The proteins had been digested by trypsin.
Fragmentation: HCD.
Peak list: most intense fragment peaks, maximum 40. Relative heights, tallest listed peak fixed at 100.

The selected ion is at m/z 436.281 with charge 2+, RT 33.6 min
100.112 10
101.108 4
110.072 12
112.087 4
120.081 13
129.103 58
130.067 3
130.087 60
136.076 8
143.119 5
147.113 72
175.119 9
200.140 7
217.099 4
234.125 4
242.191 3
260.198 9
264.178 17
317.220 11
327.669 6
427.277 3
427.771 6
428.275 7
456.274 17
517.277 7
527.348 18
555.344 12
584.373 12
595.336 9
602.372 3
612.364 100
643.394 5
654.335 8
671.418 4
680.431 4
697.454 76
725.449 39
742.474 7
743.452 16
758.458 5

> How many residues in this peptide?
7 amino acid residues.

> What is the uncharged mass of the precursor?
(m/z − 1.00728) × 2 = 870.547 Da.

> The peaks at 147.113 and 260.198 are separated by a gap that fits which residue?
The gap comes to 113.085. The residue that fits is leucine or isoleucine (L/I), residue mass 113.084.

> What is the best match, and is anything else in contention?
RLWVGLK
ID confidence: 99%

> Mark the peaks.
{"147.113": "y1", "260.198": "y2", "317.220": "y3", "602.372": "y5", "456.274": "b3", "555.344": "b4", "612.364": "b5", "725.449": "b6", "129.103": "y1-H2O", "130.087": "y1-NH3", "595.336": "b5-NH3", "428.275": "a3", "527.348": "a4", "584.373": "a5", "697.454": "a6", "427.277": "precursor-H2O(2+)", "427.771": "precursor-NH3(2+)", "101.108": "imm K", "112.087": "imm R-NH3"}